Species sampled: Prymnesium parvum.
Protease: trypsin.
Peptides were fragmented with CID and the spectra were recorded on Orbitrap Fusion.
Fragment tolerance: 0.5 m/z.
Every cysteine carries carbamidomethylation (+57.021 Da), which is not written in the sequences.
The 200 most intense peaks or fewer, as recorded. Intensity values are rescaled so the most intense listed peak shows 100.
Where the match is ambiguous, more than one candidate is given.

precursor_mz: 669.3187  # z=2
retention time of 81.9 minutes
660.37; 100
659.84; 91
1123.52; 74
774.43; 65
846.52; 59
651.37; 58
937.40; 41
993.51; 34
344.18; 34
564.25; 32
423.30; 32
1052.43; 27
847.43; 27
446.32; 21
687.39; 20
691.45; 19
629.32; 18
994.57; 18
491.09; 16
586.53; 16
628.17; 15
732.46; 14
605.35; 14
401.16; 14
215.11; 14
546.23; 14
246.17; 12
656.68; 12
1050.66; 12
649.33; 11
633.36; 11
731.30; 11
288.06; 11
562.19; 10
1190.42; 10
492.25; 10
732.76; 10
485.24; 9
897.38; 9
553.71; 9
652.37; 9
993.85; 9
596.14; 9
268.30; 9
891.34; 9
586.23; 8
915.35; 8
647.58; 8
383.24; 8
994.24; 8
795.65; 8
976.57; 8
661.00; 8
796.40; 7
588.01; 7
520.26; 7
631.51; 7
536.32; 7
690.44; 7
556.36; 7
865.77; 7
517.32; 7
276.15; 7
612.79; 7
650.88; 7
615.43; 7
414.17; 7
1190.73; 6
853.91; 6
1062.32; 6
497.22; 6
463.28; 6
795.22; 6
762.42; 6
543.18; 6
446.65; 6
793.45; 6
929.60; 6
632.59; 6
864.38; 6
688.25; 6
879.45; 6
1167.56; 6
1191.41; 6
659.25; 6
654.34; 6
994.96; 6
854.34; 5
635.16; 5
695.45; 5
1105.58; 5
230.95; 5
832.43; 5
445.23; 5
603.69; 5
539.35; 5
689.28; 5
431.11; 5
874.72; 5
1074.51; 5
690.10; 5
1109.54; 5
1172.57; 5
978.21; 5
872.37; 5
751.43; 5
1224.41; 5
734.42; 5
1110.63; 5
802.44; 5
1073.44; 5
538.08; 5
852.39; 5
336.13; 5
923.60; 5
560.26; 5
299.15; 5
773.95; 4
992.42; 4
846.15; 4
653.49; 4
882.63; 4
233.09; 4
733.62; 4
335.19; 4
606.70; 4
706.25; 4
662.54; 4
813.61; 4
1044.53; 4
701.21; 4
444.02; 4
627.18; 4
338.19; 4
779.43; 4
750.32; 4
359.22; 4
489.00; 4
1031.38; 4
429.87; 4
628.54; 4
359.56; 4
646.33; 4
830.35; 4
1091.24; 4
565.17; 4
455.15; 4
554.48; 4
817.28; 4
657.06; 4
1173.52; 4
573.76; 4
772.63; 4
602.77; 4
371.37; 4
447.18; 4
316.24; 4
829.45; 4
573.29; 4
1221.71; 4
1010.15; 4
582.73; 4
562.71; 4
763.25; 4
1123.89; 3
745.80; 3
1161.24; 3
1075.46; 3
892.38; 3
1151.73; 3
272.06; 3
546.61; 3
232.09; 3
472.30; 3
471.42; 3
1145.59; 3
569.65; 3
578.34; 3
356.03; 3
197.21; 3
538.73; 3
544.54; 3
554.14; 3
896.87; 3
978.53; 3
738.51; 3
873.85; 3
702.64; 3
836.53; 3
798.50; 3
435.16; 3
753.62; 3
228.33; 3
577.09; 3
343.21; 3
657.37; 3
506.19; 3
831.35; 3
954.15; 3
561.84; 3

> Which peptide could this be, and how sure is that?
LTADYSTYFTR - 0.99

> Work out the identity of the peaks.
660.37 precursor-H2O++, 1123.52 y9, 774.43 y6, 651.37 b6, 937.40 y7, 344.18 y5++, 564.25 b5, 423.30 y3, 1052.43 y8, 687.39 y5, 586.53 y4, 401.16 b4, 215.11 b2, 546.23 b5-H2O, 633.36 b6-H2O, 562.19 y9++, 897.38 b8-H2O, 652.37 b6 isotope, 268.30 b3-H2O, 915.35 b8, 383.24 b4-H2O, 276.15 y2, 688.25 y5 isotope, 565.17 b5 isotope

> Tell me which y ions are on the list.
y2, y3, y4, y5, y6, y7, y8 and y9.

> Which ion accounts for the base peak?
You are looking at precursor-H2O++ at m/z 660.37, which corresponds to the whole peptide after loss of water.

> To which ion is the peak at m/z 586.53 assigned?
The ion at m/z 586.53 is y4, corresponding to the last 4 residues (YFTR), charge 1+.

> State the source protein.
Heterokaryon incompatibility domain-containing protein (AB1Y20_018942, A0AB34JPV5), residues 221 to 231.